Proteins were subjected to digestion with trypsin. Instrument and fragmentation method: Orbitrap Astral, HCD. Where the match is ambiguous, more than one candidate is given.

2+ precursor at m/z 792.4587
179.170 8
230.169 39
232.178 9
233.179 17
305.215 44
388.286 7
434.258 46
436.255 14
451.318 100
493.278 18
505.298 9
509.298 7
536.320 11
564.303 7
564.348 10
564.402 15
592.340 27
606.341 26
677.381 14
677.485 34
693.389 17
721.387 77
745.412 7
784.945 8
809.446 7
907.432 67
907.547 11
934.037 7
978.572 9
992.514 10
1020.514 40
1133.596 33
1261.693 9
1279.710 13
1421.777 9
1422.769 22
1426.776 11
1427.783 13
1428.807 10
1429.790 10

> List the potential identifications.
  (+304.21)-EATADDLIK(+304.21)	high

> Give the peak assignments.
305.215 tag ion; 434.258 b1; 451.318 y1; 505.298 b2; 564.402 y2; 606.341 b3; 677.381 b4; 677.485 y3; 907.432 b6; 907.547 y5; 978.572 y6; 992.514 a7; 1020.514 b7; 1133.596 b8

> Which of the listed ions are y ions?
y1, y2, y3, y5 and y6.

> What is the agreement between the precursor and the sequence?
Computed m/z 792.4604, giving -2.2 ppm error.

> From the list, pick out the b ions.
b1, b2, b3, b4, b6, b7 and b8.